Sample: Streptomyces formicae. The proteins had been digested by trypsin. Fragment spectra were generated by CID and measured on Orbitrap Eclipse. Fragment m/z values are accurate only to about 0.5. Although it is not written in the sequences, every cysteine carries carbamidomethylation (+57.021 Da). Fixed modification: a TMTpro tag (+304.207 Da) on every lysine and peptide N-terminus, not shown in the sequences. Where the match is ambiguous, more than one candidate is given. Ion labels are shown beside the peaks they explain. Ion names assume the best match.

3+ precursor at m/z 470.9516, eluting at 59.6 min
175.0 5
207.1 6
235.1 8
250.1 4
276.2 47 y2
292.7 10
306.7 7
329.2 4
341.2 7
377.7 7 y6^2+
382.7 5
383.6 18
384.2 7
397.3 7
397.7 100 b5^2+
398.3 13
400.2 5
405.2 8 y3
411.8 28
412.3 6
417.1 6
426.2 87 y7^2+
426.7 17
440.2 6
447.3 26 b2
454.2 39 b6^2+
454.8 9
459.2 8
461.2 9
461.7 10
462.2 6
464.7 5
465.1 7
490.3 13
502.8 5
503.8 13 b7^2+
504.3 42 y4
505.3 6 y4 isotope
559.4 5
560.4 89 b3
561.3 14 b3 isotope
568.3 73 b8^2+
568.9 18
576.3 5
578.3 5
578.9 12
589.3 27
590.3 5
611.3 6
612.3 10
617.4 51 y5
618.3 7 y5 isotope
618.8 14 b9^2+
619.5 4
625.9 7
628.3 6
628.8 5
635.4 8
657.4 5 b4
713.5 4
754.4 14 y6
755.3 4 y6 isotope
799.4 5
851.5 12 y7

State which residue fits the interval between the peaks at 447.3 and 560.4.
Here the gap is 113.1, a match for leucine or isoleucine (L/I) with its residue mass of 113.1.

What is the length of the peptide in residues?
The peptide has 10 residues.

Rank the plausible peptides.
AAIPHLVETR
Reliability: secure

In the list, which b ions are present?
b2, b3, b4, b5, b6, b7, b8 and b9.

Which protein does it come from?
3-oxoacyl-[acyl-carrier protein] reductase (KY5_0757c, A0A291Q2R5), residues 117 to 126.